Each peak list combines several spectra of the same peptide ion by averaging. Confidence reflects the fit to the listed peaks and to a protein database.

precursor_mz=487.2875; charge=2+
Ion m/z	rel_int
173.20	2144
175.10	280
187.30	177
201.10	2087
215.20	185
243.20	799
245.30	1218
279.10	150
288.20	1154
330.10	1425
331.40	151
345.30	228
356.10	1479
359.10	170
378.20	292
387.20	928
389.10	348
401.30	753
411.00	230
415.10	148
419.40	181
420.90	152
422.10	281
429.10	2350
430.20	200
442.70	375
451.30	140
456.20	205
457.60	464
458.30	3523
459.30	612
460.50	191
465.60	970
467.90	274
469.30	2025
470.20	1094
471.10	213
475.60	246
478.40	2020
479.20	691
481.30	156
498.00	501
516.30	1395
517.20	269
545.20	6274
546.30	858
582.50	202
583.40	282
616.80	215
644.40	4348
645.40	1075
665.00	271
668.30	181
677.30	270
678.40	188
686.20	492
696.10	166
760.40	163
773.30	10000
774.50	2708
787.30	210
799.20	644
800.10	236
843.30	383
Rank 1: SLEVSGLLR
Assignment confidence: very strong
Modifications: none
Backbone bonds with an ion: 7 of 8
Protein match: Peroxisomal membrane protein 2 (Pxmp2, Q07066)
Protein positions: 65-73
Taxon: Rattus norvegicus
Order taken from the database: S1-L2
Fragment annotation:
ion	m/z
y_7	773.30
y_5	545.20
y_6	644.40
y_4	458.30
b_4	429.10
a_2	173.20
b_2	201.10
p-H2O^2+	478.40
b_3	330.10
b_5	516.30
y_2	288.20
y_6 isotope	645.40
y_7^2+	387.20
y_5 isotope	546.30
y_3	401.30
y_4 isotope	459.30
y_1	175.10
b_5 isotope	517.20
b_4 isotope	430.20

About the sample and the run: Derived from Rattus norvegicus. Fragmentation method: CID. The fragment scans are low resolution (about ±0.5 m/z).